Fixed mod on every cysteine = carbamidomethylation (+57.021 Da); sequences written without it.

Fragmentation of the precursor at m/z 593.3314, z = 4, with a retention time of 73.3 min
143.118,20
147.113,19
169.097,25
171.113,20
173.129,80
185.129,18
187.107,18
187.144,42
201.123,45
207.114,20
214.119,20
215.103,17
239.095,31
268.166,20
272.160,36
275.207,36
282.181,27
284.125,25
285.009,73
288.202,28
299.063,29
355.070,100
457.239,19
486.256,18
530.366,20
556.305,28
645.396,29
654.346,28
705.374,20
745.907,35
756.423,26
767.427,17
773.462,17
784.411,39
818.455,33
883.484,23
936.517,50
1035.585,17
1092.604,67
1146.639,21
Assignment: TVAVDPALIASSVAEKLDESVKK
P(correct): 0.99
Modified residues: none
Chemical formula: C104H180N26O36
Calculated monoisotopic mass: 2369.3054 Da
Explained intensity: 35%
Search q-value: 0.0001
Measured neutral mass: 2369.296 Da
Ions assigned: 147.11 (y1+), 173.13 (a2+), 201.12 (b2+), 272.16 (b3+), 275.21 (y2+), 282.18 (internal PAL), 284.13 (internal DPA), 486.26 (b5+), 654.35 (b7+), 705.37 (y6+), 745.91 (y14++), 767.43 (b8+), 818.46 (y7+), 1146.64 (y10+)
Further peaks fit a co-eluting peptide: VDKNVLDVLATIGVYQDGVVKK [z=4] - 215.10 (b2+), 457.24 (b4+), 530.37 (y5+), 556.31 (b5+), 645.40 (y6+), 883.48 (b8+), 936.52 (y8+), 1035.59 (y9+), 1092.60 (y10+)

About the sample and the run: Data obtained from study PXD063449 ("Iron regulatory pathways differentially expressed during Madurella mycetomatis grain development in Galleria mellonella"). The sample is from Madurella mycetomatis. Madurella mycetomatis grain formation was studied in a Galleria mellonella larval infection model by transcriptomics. Conditions of this sample: strain: MM55; material: mycelia; treatment: iron limitation; time: 7 days; medium: iron-deplete yeast nitrogen base with glucose and glutamine, pH 6.5; extract: SDS lysate, FASP tryptic digest. Proteins were proteolysed with trypsin. Mass spectrometer Q Exactive, fragmentation HCD.